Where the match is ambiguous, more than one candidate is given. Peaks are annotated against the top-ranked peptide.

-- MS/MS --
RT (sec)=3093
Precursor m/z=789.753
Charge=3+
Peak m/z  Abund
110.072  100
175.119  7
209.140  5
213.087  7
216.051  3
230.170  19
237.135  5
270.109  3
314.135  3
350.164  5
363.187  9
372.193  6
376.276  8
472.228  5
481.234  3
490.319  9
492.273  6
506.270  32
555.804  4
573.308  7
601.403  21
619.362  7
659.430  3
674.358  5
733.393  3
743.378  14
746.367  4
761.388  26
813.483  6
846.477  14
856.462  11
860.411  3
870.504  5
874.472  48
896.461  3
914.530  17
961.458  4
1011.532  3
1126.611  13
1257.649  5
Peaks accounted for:
110.072	H immonium
175.119	y1
209.140	int. HV-CO
213.087	int. PD
230.170	tag ion
237.135	int. HV
314.135	int. PDT
372.193	b4-H2O^2
506.270	b6^2
555.804	b7^2
573.308	b2
601.403	y5
674.358	b3
733.393	a4
743.378	b4-H2O
761.388	b4
813.483	y7
846.477	a5
856.462	b5-H2O
874.472	b5
914.530	y8
1011.532	b6
1126.611	y10
1257.649	y11
Putative peptide: [TMT6plex]-DK[Succinyl]TSIHVMPDTPDILLSR
Reliability: probable, 90%
Calculated monoisotopic mass: 2366.2355 Da; Source protein: Nebulin (Neb, A0A571BF58); Position in protein: 1751-1768; Species: Mus musculus; Order taken from the database: D1-K2, P9-D10, P12-D13, I14-S17

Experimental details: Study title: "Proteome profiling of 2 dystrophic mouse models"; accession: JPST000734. The sample derives from Mus musculus. Sample details: strain: C57BL/6 background; material: tibialis anterior muscle; health: mixed: healthy and Duchenne muscular dystrophy models; time: 80 weeks of age; multiplexed genotypes: wild type, mdx, mdx52 (3 mice each); fraction: IEF fraction 23. The proteins had been digested by trypsin. Fragmentation was carried out by HCD, with Q Exactive as the instrument.